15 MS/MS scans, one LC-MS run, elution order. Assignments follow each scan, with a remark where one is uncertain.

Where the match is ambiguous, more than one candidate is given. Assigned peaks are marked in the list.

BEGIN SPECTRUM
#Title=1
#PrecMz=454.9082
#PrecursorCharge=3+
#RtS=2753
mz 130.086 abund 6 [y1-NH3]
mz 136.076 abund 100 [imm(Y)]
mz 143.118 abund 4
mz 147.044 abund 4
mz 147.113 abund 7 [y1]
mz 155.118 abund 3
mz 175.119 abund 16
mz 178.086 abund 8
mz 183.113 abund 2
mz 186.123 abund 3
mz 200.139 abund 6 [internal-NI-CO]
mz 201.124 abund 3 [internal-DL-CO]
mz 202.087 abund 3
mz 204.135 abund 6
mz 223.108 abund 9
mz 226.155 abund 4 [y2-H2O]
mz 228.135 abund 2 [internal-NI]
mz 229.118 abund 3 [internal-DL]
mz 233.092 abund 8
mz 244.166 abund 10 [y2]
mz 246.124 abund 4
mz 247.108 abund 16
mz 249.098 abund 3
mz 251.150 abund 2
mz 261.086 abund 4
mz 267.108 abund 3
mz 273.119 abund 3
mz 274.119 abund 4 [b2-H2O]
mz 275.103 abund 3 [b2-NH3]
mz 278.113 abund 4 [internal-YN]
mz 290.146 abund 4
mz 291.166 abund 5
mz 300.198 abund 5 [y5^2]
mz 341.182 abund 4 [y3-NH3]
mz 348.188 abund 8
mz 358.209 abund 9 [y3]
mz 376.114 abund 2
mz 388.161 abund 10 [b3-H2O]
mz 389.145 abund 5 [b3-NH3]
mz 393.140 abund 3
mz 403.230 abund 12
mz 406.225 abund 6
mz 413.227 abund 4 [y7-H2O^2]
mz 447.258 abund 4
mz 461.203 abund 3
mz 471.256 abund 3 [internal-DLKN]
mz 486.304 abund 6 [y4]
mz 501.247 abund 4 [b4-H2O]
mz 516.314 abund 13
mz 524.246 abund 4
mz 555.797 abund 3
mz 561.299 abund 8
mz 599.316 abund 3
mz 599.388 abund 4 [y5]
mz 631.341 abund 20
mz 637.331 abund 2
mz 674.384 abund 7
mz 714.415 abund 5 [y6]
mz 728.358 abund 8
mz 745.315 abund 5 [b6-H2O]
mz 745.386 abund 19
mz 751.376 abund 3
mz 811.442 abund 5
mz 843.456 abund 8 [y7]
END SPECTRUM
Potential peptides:
#1 QYNIEDLKNPK picked at isotope +1 [0.99]
Matched intensity: 48%; Order not shown by the fragments: Q1-I4

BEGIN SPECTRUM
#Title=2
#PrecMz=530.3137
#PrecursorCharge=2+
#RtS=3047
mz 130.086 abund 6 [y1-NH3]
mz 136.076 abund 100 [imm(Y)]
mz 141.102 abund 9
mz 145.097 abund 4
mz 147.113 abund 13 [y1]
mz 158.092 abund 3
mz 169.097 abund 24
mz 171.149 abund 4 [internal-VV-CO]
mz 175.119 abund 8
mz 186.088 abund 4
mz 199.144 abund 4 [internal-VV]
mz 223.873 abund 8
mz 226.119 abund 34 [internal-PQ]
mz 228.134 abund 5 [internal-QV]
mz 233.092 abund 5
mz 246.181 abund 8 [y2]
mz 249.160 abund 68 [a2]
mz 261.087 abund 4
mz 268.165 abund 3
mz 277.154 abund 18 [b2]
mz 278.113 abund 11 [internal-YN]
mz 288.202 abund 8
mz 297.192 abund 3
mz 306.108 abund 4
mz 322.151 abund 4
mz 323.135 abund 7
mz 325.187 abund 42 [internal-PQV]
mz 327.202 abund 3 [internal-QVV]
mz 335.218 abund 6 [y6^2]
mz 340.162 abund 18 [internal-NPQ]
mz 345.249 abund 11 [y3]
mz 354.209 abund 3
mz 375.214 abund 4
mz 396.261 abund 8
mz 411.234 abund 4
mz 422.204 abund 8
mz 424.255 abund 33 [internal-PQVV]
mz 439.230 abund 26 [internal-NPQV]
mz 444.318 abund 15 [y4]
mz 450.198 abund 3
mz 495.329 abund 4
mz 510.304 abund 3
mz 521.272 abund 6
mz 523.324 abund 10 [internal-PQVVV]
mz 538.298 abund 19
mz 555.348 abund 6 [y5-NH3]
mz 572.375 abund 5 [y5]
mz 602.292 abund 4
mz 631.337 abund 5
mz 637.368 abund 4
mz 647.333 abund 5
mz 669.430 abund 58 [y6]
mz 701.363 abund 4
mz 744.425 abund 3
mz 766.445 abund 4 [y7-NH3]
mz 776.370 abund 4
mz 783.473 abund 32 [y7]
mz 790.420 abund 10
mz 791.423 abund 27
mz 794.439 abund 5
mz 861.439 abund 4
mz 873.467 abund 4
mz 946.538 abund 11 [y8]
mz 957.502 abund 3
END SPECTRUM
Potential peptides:
#1 IYNPQVVVK [0.99]
Matched intensity: 69%; Cleavage: one end was not made by the enzyme; Order not shown by the fragments: none

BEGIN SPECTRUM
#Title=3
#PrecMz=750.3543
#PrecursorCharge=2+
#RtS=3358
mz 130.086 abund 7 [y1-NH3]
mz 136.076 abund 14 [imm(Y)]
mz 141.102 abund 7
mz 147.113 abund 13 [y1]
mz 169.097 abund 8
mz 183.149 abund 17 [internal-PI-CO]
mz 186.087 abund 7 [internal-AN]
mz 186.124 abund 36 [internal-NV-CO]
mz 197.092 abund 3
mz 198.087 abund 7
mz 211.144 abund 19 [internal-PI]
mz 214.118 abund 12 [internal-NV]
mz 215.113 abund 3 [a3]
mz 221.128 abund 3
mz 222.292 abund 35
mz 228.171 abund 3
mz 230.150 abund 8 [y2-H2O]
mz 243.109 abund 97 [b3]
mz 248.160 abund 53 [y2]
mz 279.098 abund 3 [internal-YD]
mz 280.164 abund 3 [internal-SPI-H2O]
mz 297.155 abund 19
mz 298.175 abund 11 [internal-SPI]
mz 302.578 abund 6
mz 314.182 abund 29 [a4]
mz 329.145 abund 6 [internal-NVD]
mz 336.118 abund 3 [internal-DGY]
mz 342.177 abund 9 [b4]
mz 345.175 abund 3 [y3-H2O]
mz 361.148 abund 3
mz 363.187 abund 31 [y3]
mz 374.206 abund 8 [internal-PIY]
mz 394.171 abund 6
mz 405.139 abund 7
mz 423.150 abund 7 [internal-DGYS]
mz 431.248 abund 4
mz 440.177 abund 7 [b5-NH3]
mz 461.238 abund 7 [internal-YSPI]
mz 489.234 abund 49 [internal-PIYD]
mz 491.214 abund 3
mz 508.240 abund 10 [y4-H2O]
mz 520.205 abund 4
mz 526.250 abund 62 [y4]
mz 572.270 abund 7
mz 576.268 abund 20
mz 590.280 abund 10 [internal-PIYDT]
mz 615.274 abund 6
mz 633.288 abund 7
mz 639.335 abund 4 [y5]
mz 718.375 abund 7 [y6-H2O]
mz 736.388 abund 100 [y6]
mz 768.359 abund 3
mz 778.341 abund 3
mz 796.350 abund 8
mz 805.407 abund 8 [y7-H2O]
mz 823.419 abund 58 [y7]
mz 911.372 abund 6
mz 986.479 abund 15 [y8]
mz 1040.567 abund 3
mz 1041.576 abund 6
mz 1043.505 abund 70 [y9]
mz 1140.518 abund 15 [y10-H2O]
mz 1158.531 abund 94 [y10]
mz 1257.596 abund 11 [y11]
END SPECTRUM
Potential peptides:
#1 GANVDGYSPIYDTK [0.99]
Matched intensity: 83%; Cleavage: one end was not made by the enzyme; Order not shown by the fragments: G1-N3

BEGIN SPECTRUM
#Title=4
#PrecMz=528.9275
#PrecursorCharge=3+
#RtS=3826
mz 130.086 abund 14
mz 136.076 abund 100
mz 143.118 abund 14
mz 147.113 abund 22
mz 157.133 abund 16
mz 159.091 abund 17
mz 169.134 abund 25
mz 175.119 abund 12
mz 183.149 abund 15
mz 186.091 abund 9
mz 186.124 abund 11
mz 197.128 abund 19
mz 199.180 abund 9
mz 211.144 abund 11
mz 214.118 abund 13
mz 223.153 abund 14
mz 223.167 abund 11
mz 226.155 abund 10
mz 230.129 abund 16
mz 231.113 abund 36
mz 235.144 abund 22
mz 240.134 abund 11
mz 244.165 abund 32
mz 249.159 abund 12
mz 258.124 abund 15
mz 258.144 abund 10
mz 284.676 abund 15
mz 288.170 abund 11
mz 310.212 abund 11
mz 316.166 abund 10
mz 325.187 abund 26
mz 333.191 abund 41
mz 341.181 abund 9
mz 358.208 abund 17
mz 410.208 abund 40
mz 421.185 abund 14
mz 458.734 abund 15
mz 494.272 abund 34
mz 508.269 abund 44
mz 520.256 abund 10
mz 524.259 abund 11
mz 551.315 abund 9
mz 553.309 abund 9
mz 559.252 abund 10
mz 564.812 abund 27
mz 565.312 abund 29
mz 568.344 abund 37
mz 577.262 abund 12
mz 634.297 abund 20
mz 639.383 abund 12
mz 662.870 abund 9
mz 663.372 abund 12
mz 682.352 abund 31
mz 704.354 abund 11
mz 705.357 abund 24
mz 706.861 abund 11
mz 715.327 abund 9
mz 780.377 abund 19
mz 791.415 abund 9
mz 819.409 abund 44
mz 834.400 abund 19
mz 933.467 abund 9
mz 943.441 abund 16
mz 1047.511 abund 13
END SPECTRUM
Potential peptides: not identified

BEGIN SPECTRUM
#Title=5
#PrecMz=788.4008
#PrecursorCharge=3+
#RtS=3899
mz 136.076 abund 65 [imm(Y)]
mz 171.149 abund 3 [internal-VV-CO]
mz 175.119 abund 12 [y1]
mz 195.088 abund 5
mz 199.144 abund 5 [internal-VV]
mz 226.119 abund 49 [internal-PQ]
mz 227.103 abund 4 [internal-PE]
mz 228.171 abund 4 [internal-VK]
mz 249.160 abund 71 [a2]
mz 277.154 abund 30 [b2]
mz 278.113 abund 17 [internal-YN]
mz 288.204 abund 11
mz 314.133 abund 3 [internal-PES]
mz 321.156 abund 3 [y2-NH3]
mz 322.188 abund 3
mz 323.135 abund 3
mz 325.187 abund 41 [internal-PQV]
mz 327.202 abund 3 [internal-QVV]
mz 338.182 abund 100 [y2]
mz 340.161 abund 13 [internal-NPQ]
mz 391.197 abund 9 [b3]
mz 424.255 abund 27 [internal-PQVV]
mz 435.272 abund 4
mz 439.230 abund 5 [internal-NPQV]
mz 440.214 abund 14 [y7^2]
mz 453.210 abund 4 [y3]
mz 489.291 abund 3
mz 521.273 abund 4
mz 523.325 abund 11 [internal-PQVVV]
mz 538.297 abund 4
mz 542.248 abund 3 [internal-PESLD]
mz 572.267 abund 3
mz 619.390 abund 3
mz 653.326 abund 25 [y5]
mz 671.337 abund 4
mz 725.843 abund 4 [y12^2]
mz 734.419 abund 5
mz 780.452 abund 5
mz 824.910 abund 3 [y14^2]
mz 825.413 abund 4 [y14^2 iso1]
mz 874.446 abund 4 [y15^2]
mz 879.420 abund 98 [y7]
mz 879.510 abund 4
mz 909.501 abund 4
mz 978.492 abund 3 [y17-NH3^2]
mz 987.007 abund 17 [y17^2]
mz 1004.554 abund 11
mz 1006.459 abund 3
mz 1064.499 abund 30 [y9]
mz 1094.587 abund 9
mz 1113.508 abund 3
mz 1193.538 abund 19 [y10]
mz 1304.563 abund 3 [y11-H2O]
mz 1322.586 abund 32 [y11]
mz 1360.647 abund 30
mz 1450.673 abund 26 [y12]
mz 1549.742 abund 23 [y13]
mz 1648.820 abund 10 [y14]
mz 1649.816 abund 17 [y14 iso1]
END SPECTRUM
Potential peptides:
#1 IYNPQVVVKEEGQPESLDYR [0.99]
Matched intensity: 87%; Cleavage: one end was not made by the enzyme; Order not shown by the fragments: I1-Y2, P4-Q5, G12-Q13, P14-E15, S16-L17

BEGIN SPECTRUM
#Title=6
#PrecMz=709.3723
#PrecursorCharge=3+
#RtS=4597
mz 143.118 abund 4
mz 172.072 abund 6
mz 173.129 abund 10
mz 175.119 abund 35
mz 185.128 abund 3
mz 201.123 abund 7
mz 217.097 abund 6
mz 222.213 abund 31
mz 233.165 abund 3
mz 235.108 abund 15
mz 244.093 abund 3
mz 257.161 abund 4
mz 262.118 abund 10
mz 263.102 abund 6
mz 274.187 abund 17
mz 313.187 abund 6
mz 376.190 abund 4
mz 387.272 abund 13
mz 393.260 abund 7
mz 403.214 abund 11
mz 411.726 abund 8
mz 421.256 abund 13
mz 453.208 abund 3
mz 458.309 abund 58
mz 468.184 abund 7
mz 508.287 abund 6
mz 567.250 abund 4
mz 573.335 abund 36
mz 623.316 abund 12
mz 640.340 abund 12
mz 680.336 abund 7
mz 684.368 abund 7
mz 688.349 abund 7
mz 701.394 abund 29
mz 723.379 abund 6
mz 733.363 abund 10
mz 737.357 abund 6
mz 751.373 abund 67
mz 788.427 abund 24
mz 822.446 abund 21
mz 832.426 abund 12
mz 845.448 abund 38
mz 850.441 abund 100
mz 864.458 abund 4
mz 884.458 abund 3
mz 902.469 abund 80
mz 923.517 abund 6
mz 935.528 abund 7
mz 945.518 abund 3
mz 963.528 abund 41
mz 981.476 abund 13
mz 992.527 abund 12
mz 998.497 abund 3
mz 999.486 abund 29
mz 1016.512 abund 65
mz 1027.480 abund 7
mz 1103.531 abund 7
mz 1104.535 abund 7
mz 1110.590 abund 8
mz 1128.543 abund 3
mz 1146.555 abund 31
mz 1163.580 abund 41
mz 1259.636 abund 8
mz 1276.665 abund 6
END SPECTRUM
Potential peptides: no confident match

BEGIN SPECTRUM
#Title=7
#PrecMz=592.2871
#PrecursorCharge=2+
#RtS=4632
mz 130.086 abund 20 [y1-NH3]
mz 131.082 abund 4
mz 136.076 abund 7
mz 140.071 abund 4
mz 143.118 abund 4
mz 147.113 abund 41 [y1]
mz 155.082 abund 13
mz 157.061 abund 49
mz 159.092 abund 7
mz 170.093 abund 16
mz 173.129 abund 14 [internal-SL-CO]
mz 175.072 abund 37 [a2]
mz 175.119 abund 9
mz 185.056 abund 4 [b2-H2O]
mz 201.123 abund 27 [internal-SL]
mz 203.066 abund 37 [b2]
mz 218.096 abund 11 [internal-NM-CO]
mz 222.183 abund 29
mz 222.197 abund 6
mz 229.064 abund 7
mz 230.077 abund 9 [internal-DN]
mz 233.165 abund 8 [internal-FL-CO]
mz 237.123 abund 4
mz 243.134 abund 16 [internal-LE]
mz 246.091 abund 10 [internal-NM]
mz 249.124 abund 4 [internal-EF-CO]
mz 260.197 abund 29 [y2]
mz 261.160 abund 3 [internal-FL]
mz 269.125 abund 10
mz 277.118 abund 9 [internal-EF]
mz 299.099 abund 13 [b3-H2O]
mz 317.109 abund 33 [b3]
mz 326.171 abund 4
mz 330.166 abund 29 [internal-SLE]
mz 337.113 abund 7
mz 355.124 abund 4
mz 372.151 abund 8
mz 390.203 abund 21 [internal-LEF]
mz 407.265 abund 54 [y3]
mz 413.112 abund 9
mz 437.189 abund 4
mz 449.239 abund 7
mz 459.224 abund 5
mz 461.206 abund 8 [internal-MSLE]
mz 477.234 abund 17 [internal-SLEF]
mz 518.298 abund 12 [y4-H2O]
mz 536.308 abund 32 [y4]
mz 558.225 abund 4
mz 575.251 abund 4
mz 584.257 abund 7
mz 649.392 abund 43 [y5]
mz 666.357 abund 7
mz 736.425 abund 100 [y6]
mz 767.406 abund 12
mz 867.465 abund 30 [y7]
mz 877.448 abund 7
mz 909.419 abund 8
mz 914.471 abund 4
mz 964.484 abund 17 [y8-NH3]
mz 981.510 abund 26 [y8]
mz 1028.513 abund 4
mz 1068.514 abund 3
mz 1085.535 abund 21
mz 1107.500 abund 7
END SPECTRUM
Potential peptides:
#1 SDNMSLEFLK [0.99]
Matched intensity: 70%; Cleavage: one end was not made by the enzyme; Order not shown by the fragments: S1-D2

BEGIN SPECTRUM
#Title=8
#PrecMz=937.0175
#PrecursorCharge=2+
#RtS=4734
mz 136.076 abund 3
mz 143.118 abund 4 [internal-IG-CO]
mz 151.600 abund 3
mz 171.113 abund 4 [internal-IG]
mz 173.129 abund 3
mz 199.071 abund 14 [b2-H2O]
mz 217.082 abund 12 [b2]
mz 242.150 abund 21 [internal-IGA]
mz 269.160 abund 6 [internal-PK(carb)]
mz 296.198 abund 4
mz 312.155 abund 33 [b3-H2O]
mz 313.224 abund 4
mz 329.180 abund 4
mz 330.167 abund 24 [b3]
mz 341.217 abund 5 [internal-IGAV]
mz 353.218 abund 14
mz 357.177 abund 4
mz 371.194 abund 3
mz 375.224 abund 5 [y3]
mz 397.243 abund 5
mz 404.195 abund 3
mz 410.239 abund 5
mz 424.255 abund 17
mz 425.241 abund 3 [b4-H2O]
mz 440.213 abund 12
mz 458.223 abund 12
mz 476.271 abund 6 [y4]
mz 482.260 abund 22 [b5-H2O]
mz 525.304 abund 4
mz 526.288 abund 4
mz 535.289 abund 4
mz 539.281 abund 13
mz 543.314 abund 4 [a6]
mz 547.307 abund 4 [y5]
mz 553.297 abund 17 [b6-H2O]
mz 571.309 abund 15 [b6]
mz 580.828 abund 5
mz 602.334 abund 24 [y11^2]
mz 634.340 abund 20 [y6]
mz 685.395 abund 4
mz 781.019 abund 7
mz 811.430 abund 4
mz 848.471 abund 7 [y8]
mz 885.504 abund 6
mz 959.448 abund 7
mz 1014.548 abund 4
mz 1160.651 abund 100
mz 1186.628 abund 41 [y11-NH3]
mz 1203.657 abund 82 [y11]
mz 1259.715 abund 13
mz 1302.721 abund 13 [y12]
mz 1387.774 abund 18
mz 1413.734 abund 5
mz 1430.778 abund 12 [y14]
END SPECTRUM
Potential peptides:
#1 ESIIGAVPK(carb)STLSATVEK [0.90]
Matched intensity: 57%; Order not shown by the fragments: E1-S2, G5-A6, P8-S10, T11-L12, V16-K18

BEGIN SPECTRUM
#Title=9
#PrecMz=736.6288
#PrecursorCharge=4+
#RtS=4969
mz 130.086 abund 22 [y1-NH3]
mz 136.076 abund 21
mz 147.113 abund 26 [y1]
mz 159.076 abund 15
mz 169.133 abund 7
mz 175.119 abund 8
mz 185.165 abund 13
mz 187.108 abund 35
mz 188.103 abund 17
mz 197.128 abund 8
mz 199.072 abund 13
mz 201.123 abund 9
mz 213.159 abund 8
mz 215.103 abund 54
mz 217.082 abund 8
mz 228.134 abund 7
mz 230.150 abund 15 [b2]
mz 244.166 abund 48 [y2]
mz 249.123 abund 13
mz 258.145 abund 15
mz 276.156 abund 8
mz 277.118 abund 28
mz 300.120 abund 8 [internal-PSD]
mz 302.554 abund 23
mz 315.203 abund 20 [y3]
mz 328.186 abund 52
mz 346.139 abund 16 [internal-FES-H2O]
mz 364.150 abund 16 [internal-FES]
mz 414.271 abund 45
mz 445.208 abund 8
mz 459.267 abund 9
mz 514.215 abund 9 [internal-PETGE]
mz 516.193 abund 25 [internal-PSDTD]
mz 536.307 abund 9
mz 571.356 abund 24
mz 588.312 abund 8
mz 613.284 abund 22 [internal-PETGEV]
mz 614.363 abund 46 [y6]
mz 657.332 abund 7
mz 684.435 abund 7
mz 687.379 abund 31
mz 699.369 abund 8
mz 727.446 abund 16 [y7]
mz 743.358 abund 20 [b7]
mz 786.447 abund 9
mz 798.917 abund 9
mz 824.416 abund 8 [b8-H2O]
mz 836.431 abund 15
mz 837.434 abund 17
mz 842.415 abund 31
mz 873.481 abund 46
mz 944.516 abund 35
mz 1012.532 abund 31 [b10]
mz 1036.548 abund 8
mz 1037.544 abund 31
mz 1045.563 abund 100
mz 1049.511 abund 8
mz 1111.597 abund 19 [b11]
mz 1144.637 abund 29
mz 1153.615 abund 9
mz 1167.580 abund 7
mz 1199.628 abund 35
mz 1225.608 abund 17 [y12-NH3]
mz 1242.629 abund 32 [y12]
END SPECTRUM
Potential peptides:
#1 TKPETGEVIGVFESVQPSDTDLGAK(carb)APK [0.40]

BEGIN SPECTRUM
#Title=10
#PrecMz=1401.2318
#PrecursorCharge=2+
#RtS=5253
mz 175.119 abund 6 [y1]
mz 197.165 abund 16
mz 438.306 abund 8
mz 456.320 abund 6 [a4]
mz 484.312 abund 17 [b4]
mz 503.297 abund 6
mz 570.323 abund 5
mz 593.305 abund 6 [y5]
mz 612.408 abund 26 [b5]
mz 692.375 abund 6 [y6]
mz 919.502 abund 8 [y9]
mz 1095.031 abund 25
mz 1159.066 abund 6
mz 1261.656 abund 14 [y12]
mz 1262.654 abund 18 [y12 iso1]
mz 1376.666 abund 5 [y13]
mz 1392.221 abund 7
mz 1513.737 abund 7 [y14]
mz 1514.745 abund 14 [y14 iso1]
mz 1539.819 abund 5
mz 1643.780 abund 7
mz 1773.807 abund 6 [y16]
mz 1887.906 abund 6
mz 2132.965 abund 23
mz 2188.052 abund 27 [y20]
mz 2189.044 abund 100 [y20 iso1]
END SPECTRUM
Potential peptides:
#1 KIELKPGFLMEHDENVGAVVVGFDR picked at isotope +2 [0.90]
Matched intensity: 70%; Order not shown by the fragments: K1-L4, P6-L9, M10-E11, E14-V16, G17-V19, V21-D24

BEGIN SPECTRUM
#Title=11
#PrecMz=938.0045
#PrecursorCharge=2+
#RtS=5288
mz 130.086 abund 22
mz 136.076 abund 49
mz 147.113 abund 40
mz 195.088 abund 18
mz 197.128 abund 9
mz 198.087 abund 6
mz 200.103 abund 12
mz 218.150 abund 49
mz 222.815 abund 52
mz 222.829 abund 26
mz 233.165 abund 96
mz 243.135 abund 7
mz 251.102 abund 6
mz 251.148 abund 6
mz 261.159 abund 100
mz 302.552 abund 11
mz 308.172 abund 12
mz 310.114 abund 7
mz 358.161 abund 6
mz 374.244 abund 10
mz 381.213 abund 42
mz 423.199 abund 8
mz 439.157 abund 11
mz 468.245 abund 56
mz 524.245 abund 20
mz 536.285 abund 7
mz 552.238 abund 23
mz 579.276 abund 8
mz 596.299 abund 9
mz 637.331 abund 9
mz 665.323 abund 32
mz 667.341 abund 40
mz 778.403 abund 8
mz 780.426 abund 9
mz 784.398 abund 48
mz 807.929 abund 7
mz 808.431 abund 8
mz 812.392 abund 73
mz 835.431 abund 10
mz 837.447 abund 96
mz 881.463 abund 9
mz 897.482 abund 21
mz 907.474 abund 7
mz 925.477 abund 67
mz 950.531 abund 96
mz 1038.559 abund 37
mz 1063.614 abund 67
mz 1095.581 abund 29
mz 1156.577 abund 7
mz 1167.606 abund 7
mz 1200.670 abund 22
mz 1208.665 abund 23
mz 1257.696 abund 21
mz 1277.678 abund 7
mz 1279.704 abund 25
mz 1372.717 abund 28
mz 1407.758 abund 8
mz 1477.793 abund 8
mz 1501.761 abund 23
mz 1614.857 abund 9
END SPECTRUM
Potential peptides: unknown

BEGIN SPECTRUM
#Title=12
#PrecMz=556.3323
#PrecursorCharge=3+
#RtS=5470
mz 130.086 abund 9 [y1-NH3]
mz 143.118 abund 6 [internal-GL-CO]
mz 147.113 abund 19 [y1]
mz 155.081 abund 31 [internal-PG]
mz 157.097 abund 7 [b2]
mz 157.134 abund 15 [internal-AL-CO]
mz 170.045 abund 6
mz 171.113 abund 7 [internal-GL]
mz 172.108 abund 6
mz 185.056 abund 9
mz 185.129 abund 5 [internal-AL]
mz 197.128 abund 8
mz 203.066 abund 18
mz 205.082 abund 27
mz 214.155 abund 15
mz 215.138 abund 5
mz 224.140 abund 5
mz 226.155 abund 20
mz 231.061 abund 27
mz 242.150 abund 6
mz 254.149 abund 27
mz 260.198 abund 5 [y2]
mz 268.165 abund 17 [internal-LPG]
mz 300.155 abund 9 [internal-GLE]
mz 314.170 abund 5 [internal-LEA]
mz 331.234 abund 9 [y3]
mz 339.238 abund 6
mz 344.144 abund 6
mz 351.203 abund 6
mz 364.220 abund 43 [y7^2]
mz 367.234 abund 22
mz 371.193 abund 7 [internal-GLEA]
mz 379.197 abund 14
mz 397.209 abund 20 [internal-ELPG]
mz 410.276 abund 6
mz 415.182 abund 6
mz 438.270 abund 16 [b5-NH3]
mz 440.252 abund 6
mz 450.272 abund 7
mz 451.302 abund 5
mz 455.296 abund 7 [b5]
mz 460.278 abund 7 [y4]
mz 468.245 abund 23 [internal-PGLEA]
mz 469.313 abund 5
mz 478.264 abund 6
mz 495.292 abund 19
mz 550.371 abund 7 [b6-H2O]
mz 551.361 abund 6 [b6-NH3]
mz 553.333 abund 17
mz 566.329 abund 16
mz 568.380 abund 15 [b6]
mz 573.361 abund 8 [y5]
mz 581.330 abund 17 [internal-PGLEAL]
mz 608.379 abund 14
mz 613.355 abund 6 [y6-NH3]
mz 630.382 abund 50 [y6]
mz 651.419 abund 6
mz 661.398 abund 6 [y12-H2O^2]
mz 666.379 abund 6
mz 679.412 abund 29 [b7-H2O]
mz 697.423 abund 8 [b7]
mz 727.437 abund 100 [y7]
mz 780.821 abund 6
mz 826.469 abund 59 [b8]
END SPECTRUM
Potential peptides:
#1 VGGLKLEELPGLEALK picked at isotope +1 [0.99]
Matched intensity: 62%; Order not shown by the fragments: V1-G2, G3-K5

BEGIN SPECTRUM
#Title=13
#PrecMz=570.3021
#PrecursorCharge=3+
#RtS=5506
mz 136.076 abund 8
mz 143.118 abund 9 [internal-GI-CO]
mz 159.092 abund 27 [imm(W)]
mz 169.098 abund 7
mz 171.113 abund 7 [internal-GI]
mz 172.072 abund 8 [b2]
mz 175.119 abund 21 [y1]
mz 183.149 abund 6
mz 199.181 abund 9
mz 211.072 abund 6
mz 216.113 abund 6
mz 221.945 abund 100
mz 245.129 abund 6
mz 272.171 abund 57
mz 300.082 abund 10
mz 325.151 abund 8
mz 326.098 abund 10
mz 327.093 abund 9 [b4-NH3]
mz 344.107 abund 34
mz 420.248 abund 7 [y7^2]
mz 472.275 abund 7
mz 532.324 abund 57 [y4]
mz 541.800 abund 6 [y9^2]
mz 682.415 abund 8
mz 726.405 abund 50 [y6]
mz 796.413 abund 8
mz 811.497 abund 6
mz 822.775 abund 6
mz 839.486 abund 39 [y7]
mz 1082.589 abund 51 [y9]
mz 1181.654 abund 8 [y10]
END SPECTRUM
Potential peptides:
#1 NGDGIAVGWLGHPIFR [0.90]
Matched intensity: 50%; Cleavage: one end was not made by the enzyme; Order not shown by the fragments: N1-G2, D3-A6, G8-W9, G11-H12, P13-F15

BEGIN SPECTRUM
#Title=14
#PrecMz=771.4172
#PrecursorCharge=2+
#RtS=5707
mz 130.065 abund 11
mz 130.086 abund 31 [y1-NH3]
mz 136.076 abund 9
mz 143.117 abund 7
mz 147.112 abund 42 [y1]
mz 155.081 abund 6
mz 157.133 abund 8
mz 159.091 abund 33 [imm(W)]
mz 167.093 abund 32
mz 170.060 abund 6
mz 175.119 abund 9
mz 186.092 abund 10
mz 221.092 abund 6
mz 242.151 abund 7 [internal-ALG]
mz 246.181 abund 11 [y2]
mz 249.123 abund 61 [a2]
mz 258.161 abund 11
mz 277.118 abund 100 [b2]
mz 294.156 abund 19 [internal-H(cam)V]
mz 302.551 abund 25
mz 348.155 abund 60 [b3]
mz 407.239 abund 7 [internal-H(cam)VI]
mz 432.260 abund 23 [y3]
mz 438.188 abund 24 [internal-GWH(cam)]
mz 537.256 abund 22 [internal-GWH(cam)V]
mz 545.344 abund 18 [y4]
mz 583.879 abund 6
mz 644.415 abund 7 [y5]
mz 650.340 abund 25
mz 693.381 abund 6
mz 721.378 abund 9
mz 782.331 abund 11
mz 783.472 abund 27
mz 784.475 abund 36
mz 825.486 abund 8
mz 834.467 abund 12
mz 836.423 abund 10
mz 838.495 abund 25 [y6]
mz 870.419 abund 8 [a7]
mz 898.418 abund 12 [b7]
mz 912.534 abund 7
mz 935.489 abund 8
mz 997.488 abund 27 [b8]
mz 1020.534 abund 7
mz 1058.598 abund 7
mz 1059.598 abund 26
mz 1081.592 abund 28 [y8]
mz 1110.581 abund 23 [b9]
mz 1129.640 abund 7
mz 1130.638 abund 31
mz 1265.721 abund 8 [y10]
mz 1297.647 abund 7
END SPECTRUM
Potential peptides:
#1 FEALGWH(cam)VIWVK [0.90]
Matched intensity: 60%; Order not shown by the fragments: F1-E2, G5-W6

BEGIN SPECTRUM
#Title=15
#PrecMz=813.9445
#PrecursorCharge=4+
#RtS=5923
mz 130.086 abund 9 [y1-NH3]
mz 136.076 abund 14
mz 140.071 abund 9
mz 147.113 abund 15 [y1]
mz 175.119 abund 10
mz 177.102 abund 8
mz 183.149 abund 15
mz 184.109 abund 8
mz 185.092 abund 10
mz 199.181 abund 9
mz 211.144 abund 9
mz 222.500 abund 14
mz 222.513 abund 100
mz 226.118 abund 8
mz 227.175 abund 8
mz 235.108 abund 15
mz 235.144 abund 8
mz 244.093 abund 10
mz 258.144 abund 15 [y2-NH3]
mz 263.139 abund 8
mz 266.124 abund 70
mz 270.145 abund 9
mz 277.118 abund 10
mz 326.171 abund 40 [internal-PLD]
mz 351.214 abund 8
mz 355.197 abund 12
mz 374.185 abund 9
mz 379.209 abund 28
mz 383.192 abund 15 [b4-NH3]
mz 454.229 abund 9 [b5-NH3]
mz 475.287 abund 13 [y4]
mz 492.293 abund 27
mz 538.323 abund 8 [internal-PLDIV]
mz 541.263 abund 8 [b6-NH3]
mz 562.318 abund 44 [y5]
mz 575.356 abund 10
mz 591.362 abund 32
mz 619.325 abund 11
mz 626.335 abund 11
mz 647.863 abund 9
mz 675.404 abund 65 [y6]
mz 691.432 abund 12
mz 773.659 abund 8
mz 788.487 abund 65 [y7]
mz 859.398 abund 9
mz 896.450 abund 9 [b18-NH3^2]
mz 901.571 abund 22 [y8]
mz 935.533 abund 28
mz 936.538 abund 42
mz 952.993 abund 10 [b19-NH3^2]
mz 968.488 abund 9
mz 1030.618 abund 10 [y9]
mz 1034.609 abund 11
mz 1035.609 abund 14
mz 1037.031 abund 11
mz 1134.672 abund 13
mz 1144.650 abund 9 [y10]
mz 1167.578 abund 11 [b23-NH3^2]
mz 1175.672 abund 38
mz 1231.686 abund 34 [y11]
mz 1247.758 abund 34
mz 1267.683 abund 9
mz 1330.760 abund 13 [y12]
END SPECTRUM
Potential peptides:
#1 QTGLASVGSDRDAPKPLDIVSNEIILSSLQK picked at isotope +1 [0.90]
Matched intensity: 36%; Order not shown by the fragments: Q1-I19, S28-Q30

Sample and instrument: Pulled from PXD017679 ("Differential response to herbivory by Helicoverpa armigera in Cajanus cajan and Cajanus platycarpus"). The sample was obtained from Cajanus cajan. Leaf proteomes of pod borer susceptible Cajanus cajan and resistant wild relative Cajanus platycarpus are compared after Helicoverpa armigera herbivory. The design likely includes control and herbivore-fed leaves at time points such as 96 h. Enzymatic digestion was performed using trypsin. Acquisition was done on Q Exactive HF.